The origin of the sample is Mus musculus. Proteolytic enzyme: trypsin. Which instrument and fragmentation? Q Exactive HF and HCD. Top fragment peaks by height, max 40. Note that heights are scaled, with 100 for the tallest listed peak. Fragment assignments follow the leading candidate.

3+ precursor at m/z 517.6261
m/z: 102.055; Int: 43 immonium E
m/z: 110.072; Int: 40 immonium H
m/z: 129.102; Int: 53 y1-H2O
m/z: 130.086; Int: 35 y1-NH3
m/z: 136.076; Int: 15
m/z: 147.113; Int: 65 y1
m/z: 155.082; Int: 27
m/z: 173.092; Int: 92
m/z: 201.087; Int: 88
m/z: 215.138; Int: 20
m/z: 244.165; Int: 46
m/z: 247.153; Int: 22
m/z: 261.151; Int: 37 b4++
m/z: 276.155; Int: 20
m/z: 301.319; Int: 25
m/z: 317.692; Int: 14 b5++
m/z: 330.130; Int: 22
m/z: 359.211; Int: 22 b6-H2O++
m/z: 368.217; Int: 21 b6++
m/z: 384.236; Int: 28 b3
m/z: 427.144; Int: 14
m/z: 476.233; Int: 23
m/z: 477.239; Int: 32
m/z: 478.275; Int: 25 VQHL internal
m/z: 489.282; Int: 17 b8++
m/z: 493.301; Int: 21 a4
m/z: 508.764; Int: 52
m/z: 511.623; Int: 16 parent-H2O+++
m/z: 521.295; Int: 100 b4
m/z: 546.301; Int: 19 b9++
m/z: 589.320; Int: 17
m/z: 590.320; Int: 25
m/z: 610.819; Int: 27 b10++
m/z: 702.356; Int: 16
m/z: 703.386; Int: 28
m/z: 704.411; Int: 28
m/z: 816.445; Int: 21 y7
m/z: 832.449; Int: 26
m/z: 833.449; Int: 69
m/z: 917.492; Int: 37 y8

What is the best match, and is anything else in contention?
RVQHLTLENEALK (0.99)

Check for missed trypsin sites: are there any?
The chain stayed uncut after R1, which makes 1.

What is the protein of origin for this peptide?
Kinesin-like protein KIFC2 (Kifc2, O08672), residues 235 to 247.

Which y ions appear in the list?
y1, y7 and y8.